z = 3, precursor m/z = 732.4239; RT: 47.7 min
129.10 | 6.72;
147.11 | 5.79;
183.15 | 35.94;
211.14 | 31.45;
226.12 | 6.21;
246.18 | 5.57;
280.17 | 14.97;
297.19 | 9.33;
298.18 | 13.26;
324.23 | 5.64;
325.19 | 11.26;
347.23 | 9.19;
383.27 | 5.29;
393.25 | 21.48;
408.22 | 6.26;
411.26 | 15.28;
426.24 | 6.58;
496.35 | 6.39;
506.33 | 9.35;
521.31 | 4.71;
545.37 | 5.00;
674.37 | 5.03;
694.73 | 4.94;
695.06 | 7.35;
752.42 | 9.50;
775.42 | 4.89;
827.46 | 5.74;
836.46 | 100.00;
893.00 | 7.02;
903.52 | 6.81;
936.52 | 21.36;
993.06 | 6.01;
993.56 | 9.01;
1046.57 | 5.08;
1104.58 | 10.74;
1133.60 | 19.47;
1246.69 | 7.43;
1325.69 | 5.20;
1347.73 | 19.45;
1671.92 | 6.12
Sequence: unknown
Neutral mass: 2194.250 Da

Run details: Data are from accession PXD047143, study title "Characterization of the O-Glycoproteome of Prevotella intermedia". The specimen is from Prevotella intermedia ATCC 25611 = DSM 20706. Sample conditions: strain: ATCC 25611. Protease used: trypsin. The instrument was Orbitrap Fusion Lumos.